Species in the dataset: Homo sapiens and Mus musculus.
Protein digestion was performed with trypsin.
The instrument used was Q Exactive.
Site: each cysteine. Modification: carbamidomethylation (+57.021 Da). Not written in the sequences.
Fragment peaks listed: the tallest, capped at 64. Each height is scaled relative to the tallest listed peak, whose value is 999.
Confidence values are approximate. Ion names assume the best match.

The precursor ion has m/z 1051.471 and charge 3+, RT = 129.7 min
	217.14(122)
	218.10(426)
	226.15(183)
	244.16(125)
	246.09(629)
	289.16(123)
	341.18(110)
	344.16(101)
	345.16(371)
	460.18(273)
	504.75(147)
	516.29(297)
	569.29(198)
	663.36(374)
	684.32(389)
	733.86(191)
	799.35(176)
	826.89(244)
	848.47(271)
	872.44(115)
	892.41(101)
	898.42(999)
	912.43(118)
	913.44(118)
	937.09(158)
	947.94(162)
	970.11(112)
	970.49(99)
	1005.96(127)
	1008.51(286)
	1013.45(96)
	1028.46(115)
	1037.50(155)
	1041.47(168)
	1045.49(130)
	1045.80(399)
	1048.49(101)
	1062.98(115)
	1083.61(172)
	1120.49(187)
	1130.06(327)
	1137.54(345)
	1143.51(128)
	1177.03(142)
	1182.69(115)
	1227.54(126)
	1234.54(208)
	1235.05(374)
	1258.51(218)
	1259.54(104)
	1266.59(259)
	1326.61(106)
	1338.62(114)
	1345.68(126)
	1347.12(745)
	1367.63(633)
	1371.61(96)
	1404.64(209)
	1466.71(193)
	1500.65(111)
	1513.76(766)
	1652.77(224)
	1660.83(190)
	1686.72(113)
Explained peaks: 289.16 is y(2); 516.29 is y(5); 663.36 is y(6); 848.47 is y(8); 1008.51 is y(9); 504.75 is y(9) 2+; 1137.54 is y(10); 1266.59 is y(11); 1367.63 is y(12); 684.32 is y(12) 2+; 1466.71 is y(13); 733.86 is y(13) 2+; 1652.77 is y(15); 826.89 is y(15) 2+; 947.94 is y(17) 2+; 1062.98 is y(19) 2+; 1120.49 is y(20) 2+; 1177.03 is y(21) 2+; 1234.54 is y(22) 2+; 1347.12 is y(24) 2+; 1404.64 is y(25) 2+; 246.09 is b(2); 345.16 is b(3); 460.18 is b(4); 913.44 is b(8); 1028.46 is b(9); 1143.51 is b(10); 1258.51 is b(11); 1371.61 is b(12); 1500.65 is b(13); 1686.72 is b(15); 1338.62 is y(24)-NH3 2+; 218.10 is a(2); 1045.49 is prec-H2O 3+; 1045.80 is prec-NH3 3+; 226.15 is PK internal; 341.18 is DPK internal; 1235.05 is y(22) 2+ 13C
Rank 1: NMVDPKDIDDDLEGEVTEECGKFGAVNR
ID confidence: 90%
Lower-ranked matches: n/a
Mods: only the fixed ones; Chemical formula: C130H206N36O51S2; Calculated monoisotopic mass: 3151.4074 Da; Share of listed intensity explained: 65%; Bond coverage: 20 of 27; Observed mass: 3151.391 Da; Residues the ladder does not order: N1-M2, P5-K6, G14-E15, G21-K22, G24-V26, N27-R28